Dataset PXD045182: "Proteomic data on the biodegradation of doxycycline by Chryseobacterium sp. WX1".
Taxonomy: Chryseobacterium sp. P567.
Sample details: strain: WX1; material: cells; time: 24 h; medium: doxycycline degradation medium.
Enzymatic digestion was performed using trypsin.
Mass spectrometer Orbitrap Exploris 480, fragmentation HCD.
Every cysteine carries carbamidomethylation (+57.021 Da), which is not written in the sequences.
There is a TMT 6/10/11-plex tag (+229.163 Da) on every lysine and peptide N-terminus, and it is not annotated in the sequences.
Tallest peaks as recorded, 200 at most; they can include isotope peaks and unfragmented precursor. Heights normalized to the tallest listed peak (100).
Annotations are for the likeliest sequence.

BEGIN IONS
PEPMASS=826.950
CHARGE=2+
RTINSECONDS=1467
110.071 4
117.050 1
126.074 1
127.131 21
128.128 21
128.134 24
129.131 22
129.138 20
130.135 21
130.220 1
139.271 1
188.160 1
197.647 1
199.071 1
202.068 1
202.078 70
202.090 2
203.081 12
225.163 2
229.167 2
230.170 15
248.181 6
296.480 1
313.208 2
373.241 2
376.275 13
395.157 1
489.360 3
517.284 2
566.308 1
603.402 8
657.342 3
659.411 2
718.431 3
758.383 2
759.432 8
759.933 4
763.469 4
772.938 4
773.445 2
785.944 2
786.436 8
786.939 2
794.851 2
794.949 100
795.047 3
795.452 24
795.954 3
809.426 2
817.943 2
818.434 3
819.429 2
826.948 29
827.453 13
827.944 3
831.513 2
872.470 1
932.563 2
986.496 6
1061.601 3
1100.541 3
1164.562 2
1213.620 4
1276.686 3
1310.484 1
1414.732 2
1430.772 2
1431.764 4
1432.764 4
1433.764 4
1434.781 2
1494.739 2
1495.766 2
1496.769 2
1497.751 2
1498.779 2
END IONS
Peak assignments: 376.28 (y1 +K), 489.36 (y2 +I), 603.40 (y3 +N), 718.43 (y4 +D), 831.51 (y5 +I), 932.56 (y6 +T), 1061.60 (y7 +E), 1276.69 (y9 +NT), 657.34 (b4-CH4SO), 758.38 (b5-CH4SO), 986.50 (b7-CH4SO), 1100.54 (b8-CH4SO), 1213.62 (b9-CH4SO), 794.95 (p-CH4SO^2), 817.94 (p-H2O^2), 818.43 (p-NH3^2), 826.95 (p^2), 230.17 (tag ion), 127.13 (tag reporter), 128.13 (tag reporter), 128.13 (tag reporter), 129.13 (tag reporter), 129.14 (tag reporter), 130.14 (tag reporter), 795.45 (p-CH4SO^2 iso1), 795.95 (p-CH4SO^2 iso2), 827.45 (p^2 iso1)
Shortlist:
  M[Oxidation]NTETIDNIK (prob. 90%)
Modifications: oxidation on M1 | Chemical formula: C64[13C]8H123N15[15N]2O24S | Theoretical neutral mass: 1651.8857 Da | Explained intensity: 65%